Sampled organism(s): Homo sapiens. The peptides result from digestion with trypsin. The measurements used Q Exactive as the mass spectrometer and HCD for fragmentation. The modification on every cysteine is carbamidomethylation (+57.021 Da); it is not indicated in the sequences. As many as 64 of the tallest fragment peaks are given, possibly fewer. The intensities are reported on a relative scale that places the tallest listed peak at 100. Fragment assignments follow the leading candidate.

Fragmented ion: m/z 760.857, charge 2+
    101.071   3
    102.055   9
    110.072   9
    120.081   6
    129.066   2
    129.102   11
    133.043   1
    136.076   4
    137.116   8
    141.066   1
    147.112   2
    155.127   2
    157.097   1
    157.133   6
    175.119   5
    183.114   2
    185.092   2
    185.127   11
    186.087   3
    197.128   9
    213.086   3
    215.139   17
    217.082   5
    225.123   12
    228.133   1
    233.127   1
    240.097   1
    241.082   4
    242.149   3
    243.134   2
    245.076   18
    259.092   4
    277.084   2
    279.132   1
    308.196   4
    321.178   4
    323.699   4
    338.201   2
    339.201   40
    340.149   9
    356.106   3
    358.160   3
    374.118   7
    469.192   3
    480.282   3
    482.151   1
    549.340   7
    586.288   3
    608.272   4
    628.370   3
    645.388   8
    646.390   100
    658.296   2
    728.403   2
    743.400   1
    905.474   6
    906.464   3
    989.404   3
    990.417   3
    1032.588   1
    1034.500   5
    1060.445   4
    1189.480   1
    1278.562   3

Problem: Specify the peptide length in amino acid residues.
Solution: 14 residues.

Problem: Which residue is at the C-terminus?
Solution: It is arginine (R).

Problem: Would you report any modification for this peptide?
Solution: Yes. Present: a heavy SILAC label on R14.

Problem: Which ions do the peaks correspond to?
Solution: y1 +R[Label:13C(6)15N(4)] (185.127), y2 +G (242.149), y3 +P (339.201), y5 +PL (549.340), y6 +P (646.390), y9 +GSD (905.474), y10 +E (1034.500), b2 +EL (243.134), b3 +D (358.160), y7-H2O (743.400), b2-H2O (225.123), b3-H2O (340.149), b4-H2O (469.192), a1 (102.055), a2 (215.139), DP-CO internal (185.092), DP internal (213.086), DE-CO internal (217.082), EE-H2O internal (241.082), DE internal (245.076), EE internal (259.092), PPL internal (308.196), DEE-H2O internal (356.106), DEE internal (374.118)

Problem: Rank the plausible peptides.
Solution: ELDEEGSDPPLPGR[Label:13C(6)15N(4)]
Match confidence: 0.99

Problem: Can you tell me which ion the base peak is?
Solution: The peak at m/z 646.390 comes from y6, that is, the last 6 residues (PPLPGR), charge 1+.

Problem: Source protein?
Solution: Protein cholesin (CHLSN, Q9BRJ6), residues 169 to 182.